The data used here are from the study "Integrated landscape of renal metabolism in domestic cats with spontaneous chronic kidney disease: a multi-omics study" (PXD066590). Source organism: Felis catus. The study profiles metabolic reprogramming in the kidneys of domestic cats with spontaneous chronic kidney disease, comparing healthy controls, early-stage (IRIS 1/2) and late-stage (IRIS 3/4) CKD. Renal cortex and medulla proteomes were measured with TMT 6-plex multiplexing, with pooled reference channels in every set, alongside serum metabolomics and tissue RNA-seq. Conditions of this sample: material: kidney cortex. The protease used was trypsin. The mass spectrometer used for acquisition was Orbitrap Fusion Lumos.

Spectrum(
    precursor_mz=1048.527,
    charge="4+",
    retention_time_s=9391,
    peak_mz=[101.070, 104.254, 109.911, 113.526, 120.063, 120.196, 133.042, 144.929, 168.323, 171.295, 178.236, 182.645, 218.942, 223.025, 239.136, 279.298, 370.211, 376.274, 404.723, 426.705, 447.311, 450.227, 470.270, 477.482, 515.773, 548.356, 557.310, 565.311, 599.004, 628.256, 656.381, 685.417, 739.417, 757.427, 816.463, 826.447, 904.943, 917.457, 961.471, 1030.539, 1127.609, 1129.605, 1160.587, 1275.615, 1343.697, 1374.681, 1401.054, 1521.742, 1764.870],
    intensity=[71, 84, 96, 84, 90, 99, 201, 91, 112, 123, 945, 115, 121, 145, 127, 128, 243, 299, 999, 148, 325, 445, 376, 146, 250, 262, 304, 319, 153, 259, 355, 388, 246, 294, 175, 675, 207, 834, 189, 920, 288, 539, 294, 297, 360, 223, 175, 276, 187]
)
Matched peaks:
mz,ion
1030.539,b7
917.457,b6
1129.605,b8
685.417,y4
1343.697,b10
656.381,b4
447.311,y2
557.310,b3
376.274,y1
1275.615,y9
757.427,b5
1160.587,y8
1521.742,y11
548.356,y3
739.417,b5-H2O
1374.681,y10
904.943,y13 2+
133.042,immonium C(cam)
816.463,y5
101.070,immonium Q
Putative peptide: (tmt)-TPEVTC(cam)LVVDLGPDDSDVQITWFVDNTEMHTAK(tmt)
Confidence: 0.60
Next best: (tmt)-TPEVTC(cam)LVVDLGPDDSNVQITWFVDNTEMHTAK(tmt) selected as M+1, probability 0.35
More than one sequence is compatible with the scan.
Observed mass: 4190.079 Da